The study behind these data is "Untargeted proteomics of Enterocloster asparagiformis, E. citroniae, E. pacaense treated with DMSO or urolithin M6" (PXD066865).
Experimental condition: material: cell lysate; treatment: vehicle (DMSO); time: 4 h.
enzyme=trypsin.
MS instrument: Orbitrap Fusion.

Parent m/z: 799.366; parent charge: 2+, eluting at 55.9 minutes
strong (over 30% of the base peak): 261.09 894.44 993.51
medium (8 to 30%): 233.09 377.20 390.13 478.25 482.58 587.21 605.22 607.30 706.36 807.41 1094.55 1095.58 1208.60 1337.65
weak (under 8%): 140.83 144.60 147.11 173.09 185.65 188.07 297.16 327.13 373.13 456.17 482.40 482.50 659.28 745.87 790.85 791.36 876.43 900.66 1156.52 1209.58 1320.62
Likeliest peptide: MEENTVSTVETTEK (secure)
Modified residues: none
Calculated mass: 1596.7189 Da
Intensity explained: 77%
Bonds covered: 11 of 13
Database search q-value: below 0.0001
Observed mass: 1596.717 Da
Stretches of unproven order: M1-E2, T12-E13
Fragment ions: 147.11 = y_1+, 233.09 = a_2+, 261.09 = b_2+, 373.13 = int(EEN), 377.20 = y_3+, 390.13 = b_3+, 478.25 = y_4+, 587.21 = b_5-H2O+, 605.22 = b_5+, 607.30 = y_5+, 706.36 = y_6+, 790.85 = parent-NH3++, 807.41 = y_7+, 876.43 = y_8-H2O+, 894.44 = y_8+, 993.51 = y_9+, 1094.55 = y_10+, 1208.60 = y_11+, 1320.62 = y_12-NH3+, 1337.65 = y_12+